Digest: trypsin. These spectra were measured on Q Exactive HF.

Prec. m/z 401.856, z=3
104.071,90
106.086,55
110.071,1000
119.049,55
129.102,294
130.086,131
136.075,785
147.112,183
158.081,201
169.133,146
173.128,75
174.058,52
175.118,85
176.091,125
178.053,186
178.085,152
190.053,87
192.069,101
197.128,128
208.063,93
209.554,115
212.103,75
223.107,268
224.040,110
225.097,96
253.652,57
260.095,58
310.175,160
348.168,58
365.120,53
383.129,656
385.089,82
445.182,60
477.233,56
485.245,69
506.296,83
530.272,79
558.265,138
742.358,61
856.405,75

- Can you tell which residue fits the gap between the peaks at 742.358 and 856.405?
  The residue matching the gap of 114.047 is asparagine (N), residue mass 114.043.

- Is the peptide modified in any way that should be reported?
  Negative.

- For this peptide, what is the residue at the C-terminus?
  Lysine [K].

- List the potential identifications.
  * YSPNWAHSNK [99%]

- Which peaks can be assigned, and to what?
  110.071 (imm. H) | 129.102 (y_1-H2O) | 130.086 (y_1-NH3) | 136.075 (imm. Y) | 147.112 (y_1) | 212.103 (int. PN) | 223.107 (a_2) | 225.097 (int. HS) | 477.233 (y_8++) | 485.245 (y_4) | 742.358 (y_6) | 856.405 (y_7)

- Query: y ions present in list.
  y1, y4, y6, y7 and y8.

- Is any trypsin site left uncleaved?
  Zero missed sites.